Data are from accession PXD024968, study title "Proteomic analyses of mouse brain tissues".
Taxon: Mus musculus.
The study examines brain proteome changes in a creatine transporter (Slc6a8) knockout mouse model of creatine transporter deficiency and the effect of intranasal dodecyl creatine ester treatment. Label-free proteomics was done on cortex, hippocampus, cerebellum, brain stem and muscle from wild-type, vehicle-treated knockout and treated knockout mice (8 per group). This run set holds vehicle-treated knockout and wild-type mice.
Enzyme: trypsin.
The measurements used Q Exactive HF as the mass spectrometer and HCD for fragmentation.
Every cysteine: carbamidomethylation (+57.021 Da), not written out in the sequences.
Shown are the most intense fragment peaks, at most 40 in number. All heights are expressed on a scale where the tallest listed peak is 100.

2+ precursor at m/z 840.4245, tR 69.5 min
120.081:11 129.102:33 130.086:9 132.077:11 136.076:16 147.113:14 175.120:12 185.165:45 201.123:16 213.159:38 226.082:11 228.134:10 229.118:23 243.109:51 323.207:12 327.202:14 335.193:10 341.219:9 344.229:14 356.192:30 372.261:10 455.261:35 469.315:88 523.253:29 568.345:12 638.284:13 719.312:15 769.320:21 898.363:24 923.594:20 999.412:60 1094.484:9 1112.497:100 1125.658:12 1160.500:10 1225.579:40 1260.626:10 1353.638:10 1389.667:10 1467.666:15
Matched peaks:
- y1 +K, 147.113
- y3 +ST, 335.193
- y5 +GM, 523.253
- y6 +D, 638.284
- y7 +M, 769.320
- y8 +E, 898.363
- y9 +T, 999.412
- y10 +L, 1112.497
- y11 +I, 1225.579
- y12 +Q, 1353.638
- b2 +VI, 213.159
- b3 +N, 327.202
- b4 +Q, 455.261
- b5 +I, 568.345
- y1-H2O, 129.102
- y1-NH3, 130.086
- y10-H2O, 1094.484
- a2, 185.165
- internal-IN, 228.134
- internal-NQ, 243.109
- internal-INQ, 356.192
Putative IDs: {"VINQILTEMDGMSTK": "99%"}
Molecular formula: C70H122N18O25S2 | Monoisotopic mass: 1678.8270 Da | Mass error: +4.4 ppm | Bonds covered: 11 of 14